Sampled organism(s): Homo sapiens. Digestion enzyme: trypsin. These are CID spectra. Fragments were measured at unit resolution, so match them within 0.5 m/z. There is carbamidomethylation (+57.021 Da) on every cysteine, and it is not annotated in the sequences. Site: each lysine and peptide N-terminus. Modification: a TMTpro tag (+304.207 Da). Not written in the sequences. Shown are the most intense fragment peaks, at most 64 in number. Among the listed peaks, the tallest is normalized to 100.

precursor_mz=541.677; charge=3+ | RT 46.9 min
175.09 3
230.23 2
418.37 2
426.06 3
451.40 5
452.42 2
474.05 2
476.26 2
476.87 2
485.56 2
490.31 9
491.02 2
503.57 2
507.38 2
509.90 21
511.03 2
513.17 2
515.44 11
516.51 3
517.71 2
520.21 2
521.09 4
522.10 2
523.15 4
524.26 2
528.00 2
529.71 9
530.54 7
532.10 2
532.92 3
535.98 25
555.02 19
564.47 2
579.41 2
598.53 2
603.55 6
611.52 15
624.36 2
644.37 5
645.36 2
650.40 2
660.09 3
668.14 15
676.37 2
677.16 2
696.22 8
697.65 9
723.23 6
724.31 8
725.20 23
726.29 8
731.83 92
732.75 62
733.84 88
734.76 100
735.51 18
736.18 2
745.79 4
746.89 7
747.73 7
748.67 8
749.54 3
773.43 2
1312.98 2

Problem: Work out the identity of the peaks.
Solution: 175.09 [y_1] | 426.06 [b_2^2] | 490.31 [b_3^2] | 515.44 [y_4] | 516.51 [y_4+i] | 535.98 [p-H2O^3] | 555.02 [b_4^2] | 603.55 [y_7^2] | 611.52 [b_5^2] | 644.37 [y_5] | 645.36 [y_5+i] | 668.14 [b_6^2] | 725.20 [b_7^2] | 773.43 [y_6]

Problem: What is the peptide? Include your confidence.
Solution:
1. LKEEILNR (firm)

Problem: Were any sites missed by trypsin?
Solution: missed=1; after K2.

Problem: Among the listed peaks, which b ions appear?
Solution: b2, b3, b4, b5, b6 and b7.